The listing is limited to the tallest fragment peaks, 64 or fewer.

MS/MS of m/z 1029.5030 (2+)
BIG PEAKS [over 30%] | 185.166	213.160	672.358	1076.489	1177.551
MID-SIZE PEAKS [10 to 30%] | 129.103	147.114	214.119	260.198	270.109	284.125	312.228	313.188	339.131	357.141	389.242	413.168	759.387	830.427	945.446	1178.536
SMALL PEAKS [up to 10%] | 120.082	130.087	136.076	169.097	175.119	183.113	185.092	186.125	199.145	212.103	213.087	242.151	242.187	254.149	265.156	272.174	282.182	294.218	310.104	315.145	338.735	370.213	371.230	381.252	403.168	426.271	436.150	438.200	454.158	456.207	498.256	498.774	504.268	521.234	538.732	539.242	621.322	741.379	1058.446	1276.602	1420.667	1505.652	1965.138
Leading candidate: LVVNPDGSVTMDASPADEIK
Estimated confidence: 99%
Elemental formula: C87H144N22O33S; Calculated monoisotopic mass: 2056.9987 Da; Precursor mass error: -3.5 ppm; Bonds covered: 15 of 19; From protein: Eukaryotic translation initiation factor 2 beta subunit (NCU04640, V5IMJ8); Organism: Neurospora crassa; Order taken from the database: L1-V2, P5-D6, G7-S8, P15-A16
Fragment matches: 129.103 [y1-H2O]; 130.087 [y1-NH3]; 147.114 [y1]; 169.097 [int. PA]; 185.092 [int. SP]; 185.166 [a2]; 186.125 [int. VN-CO]; 199.145 [int. VV]; 212.103 [int. NP]; 213.087 [int. PD]; 213.160 [b2]; 214.119 [int. VN]; 242.187 [y2-H2O]; 260.198 [y2]; 270.109 [int. PDG]; 284.125 [int. PAD]; 294.218 [b3-H2O]; 312.228 [b3]; 313.188 [int. VVN]; 357.141 [int. PDGS]; 371.230 [y3-H2O]; 389.242 [y3]; 413.168 [int. PADE]; 426.271 [b4]; 456.207 [int. PDGSV]; 504.268 [y4]; 621.322 [b6-NH3]; 672.358 [y6]; 741.379 [y7-H2O]; 759.387 [y7]; 830.427 [y8]; 945.446 [y9]; 1076.489 [y10]; 1177.551 [y11]; 1276.602 [y12]; 1420.667 [y14]

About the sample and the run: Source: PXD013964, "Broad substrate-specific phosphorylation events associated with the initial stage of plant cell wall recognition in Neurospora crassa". organism=Neurospora crassa. Digestion of the proteins employed trypsin. MS instrument: Q Exactive.